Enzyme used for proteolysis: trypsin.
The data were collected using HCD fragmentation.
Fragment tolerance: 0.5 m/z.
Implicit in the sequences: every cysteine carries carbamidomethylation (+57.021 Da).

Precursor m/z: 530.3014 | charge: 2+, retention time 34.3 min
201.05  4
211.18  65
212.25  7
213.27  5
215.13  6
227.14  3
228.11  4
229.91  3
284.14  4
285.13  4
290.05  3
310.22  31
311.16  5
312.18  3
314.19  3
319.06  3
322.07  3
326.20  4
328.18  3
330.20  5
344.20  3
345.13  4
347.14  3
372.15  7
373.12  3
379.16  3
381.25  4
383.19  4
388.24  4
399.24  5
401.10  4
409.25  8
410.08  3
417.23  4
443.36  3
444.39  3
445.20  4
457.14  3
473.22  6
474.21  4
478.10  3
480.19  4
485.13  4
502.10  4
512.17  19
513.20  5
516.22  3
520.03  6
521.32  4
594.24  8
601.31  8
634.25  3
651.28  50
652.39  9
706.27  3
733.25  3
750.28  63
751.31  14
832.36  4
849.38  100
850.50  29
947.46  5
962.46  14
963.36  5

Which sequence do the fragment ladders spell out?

With a charge of 2+, the precursor at m/z 530.3014 amounts to 1058.588 Da as a neutral molecule.

y series, C-terminal residue first, counted from water plus a proton (19.018):
y 379.16: +360.14 = a gap of unknown composition
y 480.19: +101.03 = T
y 594.24: +114.05 = N
y 651.28: +57.04 = G
y 750.28: +99.00 = V
y 849.38: +99.10 = V
y 962.46: +113.08 = L/I
Whole peptide (MH+) minus the last y ion: 97.14 = P

The b ions, taken from the N-terminus, build up from a proton (1.007):
b2 211.18: +210.17 = perhaps L/I + P (order unknown)
b3 310.22: +99.04 = V
b4 409.25: +99.03 = V

Combined: PLVVGNT(360.14 Da). These steps give only the mass of each gap. L = Leu or Ile.

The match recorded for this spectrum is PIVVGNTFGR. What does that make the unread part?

The gap of 360.14 is FGR, calculated 360.191.
Whole peptide: calculated 1058.587 Da, measured 1058.588.

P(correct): 0.99
Peak labels:
m/z 849.38: y8
m/z 211.18: b2
m/z 750.28: y7
m/z 651.28: y6
m/z 310.22: b3
m/z 850.50: y8 isotope
m/z 962.46: y9
m/z 751.31: y7 isotope
m/z 652.39: y6 isotope
m/z 409.25: b4
m/z 594.24: y5
m/z 963.36: y9 isotope
m/z 832.36: y8-NH3
m/z 480.19: y4
m/z 381.25: a4
m/z 634.25: y6-NH3
m/z 379.16: y3